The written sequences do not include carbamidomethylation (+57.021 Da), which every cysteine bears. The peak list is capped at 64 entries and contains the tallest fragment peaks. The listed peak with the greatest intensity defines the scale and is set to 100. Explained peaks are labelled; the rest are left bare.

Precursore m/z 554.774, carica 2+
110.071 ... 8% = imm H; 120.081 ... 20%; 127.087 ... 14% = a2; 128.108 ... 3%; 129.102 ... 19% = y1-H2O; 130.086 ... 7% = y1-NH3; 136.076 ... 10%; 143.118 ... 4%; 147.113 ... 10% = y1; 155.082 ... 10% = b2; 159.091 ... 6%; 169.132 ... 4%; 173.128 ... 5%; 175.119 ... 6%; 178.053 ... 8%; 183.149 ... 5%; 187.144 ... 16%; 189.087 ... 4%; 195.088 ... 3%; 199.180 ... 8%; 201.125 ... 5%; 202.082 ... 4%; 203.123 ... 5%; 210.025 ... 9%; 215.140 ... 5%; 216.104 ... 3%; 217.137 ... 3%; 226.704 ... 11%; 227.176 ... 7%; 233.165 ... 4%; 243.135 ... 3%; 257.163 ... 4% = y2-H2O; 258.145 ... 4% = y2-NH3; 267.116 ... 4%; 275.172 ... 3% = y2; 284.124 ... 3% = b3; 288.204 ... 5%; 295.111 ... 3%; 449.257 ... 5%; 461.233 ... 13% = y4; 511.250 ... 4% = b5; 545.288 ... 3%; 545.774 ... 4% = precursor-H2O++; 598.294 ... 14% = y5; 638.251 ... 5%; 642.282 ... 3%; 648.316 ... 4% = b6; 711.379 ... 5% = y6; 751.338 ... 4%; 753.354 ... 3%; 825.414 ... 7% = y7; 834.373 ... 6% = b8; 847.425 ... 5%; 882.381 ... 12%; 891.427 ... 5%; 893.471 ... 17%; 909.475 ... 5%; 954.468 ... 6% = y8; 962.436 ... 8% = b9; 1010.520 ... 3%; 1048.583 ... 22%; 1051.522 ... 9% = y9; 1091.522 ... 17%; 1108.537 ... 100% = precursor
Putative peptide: GPENLHGEQK (99%)
Molecular formula: C46H73N15O17 | Matched intensity: 48% | Measured neutral mass: 1107.533 Da | Specificity: one end was not made by the enzyme | Residues the ladder does not order: G7-E8

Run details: Species of origin: Homo sapiens. Recorded for this sample: material: cell lysate immunoprecipitate; genotype: USP20-Flag overexpression; treatment: anti-Flag (USP20-Flag) pull-down. The proteins had been digested by trypsin. Instrument for these spectra: Orbitrap Exploris 480. The peak lists were processed by MaxQuant, which moves fragments of known charge to their 1+ m/z.